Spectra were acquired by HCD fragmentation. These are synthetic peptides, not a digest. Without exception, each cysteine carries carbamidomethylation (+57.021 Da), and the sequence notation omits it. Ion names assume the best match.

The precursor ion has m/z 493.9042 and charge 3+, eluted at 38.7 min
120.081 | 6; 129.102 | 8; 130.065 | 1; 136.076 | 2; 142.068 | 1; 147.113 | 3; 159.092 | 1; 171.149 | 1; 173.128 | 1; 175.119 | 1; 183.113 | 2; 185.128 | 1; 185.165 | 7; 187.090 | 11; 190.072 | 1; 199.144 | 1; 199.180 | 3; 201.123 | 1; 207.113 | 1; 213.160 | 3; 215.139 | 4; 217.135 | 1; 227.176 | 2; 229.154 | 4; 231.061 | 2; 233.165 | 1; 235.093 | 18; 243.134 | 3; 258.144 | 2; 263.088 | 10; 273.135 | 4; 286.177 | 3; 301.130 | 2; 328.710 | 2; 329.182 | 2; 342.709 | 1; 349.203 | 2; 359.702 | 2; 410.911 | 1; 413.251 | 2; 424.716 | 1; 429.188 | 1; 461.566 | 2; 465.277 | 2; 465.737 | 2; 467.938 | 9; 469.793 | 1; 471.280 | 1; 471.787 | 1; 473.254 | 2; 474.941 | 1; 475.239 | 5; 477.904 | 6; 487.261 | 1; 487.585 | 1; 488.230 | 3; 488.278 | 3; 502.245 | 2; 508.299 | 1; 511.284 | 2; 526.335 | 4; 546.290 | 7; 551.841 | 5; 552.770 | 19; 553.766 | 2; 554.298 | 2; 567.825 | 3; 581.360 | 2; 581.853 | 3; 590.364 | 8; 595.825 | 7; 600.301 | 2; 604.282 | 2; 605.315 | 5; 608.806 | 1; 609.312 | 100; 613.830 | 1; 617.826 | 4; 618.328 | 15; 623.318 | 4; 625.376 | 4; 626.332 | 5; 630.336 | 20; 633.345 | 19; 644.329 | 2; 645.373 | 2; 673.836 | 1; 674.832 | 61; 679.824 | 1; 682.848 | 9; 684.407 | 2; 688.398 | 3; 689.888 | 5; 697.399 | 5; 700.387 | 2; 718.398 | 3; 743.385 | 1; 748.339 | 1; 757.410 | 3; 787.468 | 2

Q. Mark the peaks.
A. 159.092 Imm-W, 175.119 y1, 215.139 int. IT, 235.093 a2, 263.088 b2, 301.130 int. GWG, 475.239 y4, 488.230 precursor-NH3(3+), 502.245 y8(2+), 552.770 y9(2+), 600.301 y10-H2O(2+), 604.282 y5, 609.312 y10(2+), 674.832 y11(2+)

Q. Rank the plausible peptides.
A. MMITRGWEGWGR - very strong, 99%

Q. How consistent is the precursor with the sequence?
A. Error in ppm: -0.2 (calculated m/z 493.9043).

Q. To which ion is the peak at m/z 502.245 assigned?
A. The annotation at m/z 502.245 is y8(2+), which stands for the last 8 residues (RGWEGWGR), charge 2+.

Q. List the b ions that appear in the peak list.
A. b2.

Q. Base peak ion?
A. Assignment for m/z 609.312: y10(2+), i.e. the last 10 residues (ITRGWEGWGR), charge 2+.